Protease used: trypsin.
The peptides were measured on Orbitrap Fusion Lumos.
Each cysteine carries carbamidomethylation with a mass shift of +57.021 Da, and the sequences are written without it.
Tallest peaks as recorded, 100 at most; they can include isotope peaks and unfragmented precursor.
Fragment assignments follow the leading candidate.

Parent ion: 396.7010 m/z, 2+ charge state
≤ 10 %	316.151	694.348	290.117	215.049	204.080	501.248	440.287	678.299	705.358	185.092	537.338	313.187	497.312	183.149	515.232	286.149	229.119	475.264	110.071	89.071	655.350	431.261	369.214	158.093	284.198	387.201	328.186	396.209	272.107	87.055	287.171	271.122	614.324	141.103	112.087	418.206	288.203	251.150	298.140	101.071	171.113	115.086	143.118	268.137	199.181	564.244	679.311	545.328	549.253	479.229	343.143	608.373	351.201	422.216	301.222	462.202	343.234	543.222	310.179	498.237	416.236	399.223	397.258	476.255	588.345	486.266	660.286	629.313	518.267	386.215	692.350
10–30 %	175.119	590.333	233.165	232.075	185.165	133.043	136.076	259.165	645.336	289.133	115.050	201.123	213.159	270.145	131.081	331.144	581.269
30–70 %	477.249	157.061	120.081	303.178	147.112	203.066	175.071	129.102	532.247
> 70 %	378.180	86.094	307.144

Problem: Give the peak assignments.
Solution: 147.112 [y_1], 307.144 [y_2], 378.180 [y_3], 477.249 [y_4], 590.333 [y_5], 705.358 [y_6], 203.066 [b_2], 316.151 [b_3], 129.102 [y_1-H2O], 289.133 [y_2-H2O], 290.117 [y_2-NH3], 298.140 [b_3-H2O], 175.071 [a_2], 143.118 [int VA-CO], 171.113 [int VA], 185.165 [int LV-CO], 201.123 [int DL-CO], 204.080 [int AC-CO], 213.159 [int LV], 229.119 [int DL], 232.075 [int AC], 284.198 [int LVA], 328.186 [int DLV], 331.144 [int VAC], 399.223 [int DLVA], 133.043 [immonium C(cam)]

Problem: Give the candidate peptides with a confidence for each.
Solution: SDLVACK, 0.99

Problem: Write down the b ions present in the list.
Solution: b2 and b3.

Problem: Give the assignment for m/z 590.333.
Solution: m/z 590.333, ion y_5, the last 5 residues (LVACK), charge 1+.

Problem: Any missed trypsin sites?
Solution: No site was missed.

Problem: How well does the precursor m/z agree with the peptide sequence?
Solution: The calculated m/z equals 396.6996; accordingly, the error equals +3.4 ppm.